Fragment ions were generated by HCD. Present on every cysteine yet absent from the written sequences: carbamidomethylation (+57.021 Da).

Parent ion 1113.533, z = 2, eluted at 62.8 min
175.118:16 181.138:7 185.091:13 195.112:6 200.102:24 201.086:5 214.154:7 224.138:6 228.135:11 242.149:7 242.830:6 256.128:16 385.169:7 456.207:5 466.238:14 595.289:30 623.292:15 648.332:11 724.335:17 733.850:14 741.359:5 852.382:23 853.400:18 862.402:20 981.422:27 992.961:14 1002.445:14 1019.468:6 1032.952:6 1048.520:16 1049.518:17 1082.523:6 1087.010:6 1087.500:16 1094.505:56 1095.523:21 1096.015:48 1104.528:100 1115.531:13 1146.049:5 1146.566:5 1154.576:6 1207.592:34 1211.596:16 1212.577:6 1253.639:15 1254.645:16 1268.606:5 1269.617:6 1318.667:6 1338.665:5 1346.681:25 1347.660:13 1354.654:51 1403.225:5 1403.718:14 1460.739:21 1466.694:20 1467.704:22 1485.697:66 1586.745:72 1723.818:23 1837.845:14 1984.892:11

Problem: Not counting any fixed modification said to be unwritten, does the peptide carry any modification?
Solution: The answer is no.

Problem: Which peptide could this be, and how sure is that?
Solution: {"QLFNHTMFILEQEEYQR": "99%"}

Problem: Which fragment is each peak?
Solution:
| m/z | ion |
|---|---|
| 175.118 | y1 |
| 214.154 | a2 |
| 224.138 | b2-H2O |
| 242.149 | b2 |
| 466.238 | y3 |
| 623.292 | b5-NH3 |
| 741.359 | b6 |
| 852.382 | y6 |
| 853.400 | y13-H2O^2+ |
| 862.402 | y13^2+ |
| 981.422 | y7 |
| 992.961 | y15^2+ |
| 1002.445 | b8-NH3 |
| 1019.468 | b8 |
| 1094.505 | y8 |
| 1104.528 | prec-H2O^2+ |
| 1115.531 | b9-NH3 |
| 1207.592 | y9 |
| 1354.654 | y10 |
| 1485.697 | y11 |
| 1586.745 | y12 |
| 1723.818 | y13 |
| 1837.845 | y14 |

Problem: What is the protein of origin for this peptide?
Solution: Myosin-10 (MYH10, P35580), residues 485 to 501 (other genes whose proteins hold it: 2).

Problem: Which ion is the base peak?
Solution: The peak at m/z 1104.528 is assigned to prec-H2O^2+, which represents the whole peptide after loss of water.

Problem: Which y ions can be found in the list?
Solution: y1, y3, y6, y7, y8, y9, y10, y11, y12, y13, y14 and y15.

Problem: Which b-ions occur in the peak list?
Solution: b2, b6 and b8.